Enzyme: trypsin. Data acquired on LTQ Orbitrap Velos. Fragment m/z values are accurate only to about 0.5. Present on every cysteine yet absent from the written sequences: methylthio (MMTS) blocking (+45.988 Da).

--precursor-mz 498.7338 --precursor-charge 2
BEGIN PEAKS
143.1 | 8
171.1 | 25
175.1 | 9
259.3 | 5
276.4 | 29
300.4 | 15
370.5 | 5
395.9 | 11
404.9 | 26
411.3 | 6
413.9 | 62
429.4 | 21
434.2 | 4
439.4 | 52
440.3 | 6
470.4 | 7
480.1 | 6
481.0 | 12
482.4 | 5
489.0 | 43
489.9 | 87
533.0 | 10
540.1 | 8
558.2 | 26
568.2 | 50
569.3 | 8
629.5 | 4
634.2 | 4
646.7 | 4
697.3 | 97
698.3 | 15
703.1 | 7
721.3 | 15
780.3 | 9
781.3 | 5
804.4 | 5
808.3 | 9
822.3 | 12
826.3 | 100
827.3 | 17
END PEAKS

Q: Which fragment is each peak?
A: {"a2": 143.1, "b2": 171.1, "y1": 175.1, "y6++": 413.9, "y3": 439.4, "y3 13C": 440.3, "prec-H2O++": 489.9, "b5-H2O": 540.1, "b5": 558.2, "y4": 568.2, "y4 13C": 569.3, "y5": 697.3, "y5 13C": 698.3, "b6": 721.3, "b7-H2O": 804.4, "y6-H2O": 808.3, "b7": 822.3, "y6": 826.3, "y6 13C": 827.3}

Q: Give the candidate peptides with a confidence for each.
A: {"GLEEEYTR": 0.99}

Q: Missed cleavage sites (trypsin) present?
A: No site was missed.

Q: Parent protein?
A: Large ribosomal subunit protein eL24 (BEMITA_LOCUS5926, A0A9P0F3P3), residues 62 to 69.